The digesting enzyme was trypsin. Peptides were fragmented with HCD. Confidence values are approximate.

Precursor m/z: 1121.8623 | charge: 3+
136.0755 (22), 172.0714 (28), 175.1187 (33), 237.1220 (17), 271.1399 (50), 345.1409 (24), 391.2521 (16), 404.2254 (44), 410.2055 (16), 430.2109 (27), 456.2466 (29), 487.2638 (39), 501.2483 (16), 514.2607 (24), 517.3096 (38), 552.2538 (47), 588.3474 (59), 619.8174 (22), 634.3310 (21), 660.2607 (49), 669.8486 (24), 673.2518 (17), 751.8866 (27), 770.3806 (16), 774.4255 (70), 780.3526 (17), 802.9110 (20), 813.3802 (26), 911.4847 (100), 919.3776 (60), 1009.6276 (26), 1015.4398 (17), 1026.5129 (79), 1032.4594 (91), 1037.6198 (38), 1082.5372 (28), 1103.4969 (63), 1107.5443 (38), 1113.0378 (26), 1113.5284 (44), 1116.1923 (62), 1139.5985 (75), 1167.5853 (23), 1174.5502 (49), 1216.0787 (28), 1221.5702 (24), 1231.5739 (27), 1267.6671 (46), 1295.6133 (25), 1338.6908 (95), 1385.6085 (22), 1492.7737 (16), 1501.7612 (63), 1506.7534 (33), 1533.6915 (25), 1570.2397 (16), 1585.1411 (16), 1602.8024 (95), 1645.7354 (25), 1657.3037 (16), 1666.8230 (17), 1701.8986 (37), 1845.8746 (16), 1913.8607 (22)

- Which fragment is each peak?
  175.1187 y1, 404.2254 y3, 517.3096 y4, 588.3474 y5, 774.4255 y6, 911.4847 y7, 456.2466 y7 2+, 1026.5129 y8, 1139.5985 y9, 1267.6671 y10, 634.3310 y10 2+, 1338.6908 y11, 669.8486 y11 2+, 1501.7612 y12, 1602.8024 y13, 660.2607 b5, 919.3776 b8, 1032.4594 b9, 1103.4969 b10, 552.2538 b10 2+, 1533.6915 b15, 1015.4398 b9-NH3, 1116.1923 p-NH3 3+, 345.1409 internal SQE, 136.0755 Y immonium

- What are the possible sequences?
  [Carbamyl]-DRETDTSALAAGSSQEVTYAQLDHWALTQR
Match confidence: 99%
Other candidates: -

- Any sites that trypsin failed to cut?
  1 skipped, after R2.

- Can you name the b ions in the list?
  b5, b8, b9, b10 and b15.